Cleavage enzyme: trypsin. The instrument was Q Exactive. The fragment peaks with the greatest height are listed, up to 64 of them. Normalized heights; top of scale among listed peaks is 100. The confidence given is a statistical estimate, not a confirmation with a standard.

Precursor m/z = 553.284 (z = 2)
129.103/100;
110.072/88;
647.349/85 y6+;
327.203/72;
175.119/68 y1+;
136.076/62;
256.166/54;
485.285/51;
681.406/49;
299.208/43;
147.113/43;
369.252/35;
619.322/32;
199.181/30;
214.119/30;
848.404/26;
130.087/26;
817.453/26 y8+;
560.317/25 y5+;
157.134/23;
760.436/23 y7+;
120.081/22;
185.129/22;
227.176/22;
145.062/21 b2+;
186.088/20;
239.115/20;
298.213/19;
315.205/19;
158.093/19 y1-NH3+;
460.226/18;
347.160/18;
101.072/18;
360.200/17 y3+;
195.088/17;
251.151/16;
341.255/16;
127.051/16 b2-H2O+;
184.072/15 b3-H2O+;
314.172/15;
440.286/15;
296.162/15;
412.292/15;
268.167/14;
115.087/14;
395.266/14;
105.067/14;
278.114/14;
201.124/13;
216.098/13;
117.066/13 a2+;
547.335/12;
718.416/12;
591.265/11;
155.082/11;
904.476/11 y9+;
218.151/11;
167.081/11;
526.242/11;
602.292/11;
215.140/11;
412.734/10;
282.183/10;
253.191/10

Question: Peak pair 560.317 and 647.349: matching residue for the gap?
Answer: The gap amounts to 87.032; the matching residue is serine (S) at residue mass 87.032.

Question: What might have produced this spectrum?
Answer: GSGSGLSSLANR, secure

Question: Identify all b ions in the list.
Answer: b2.

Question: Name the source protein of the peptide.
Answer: Fatty acid hydroxylase domain-containing protein (NCU07910, Q7SA07), residues 175 to 186.